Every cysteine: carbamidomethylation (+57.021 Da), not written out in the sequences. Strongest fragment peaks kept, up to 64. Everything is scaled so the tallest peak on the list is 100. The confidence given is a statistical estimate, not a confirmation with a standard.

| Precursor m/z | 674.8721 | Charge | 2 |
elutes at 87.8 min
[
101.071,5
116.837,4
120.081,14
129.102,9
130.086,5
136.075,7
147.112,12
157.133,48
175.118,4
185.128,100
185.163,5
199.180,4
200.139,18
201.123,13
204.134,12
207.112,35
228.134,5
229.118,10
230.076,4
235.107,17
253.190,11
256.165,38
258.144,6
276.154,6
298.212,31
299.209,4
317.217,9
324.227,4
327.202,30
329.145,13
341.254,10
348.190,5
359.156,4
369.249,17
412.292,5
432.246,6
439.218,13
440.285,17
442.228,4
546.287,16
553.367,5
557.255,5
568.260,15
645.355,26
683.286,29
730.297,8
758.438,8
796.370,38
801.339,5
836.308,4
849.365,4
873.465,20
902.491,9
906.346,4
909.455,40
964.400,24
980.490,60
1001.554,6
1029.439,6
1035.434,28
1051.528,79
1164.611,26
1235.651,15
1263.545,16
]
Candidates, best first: {"IAIAALIDEYEK": 0.99}
Modified residues: none; Elemental formula: C62H101N13O20; Error: +0.8 ppm; Intensity explained: 65%; Backbone bonds with an ion: 11 of 11; From protein: Caprin-1 dimerization domain-containing protein (AXG93_3472s1110, A0A176WQA0); Position in protein: 67-78; Order not shown by the fragments: none
Annotation: 129.10 -> y1-H2O | 130.09 -> y1-NH3 | 136.08 -> imm(Y) | 147.11 -> y1 | 157.13 -> a2 | 185.13 -> b2 | 201.12 -> internal ID-CO | 229.12 -> internal ID | 256.17 -> internal AIA | 258.14 -> y2-H2O | 276.15 -> y2 | 298.21 -> b3 | 327.20 -> internal AIAA | 341.25 -> a4 | 369.25 -> b4 | 412.29 -> a5 | 439.22 -> y3 | 440.29 -> b5 | 553.37 -> b6 | 568.26 -> y4 | 683.29 -> y5 | 796.37 -> y6 | 909.46 -> y7 | 980.49 -> y8 | 1051.53 -> y9 | 1164.61 -> y10 | 1235.65 -> y11

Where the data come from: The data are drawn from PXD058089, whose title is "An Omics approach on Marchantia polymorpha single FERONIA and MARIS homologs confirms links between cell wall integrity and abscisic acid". Material from Marchantia polymorpha was analysed. Sample details: run type: fraction series; material: thallus with rhizoids; pooled conditions: Tak-1, Tak-2, Mpfer-1, Mpmri-1; extract: strong cation exchange fractionation; fraction: SCX fraction 7. Peptides were generated by digestion with trypsin. For these measurements the instrument was Q Exactive Plus and fragmentation was done by HCD.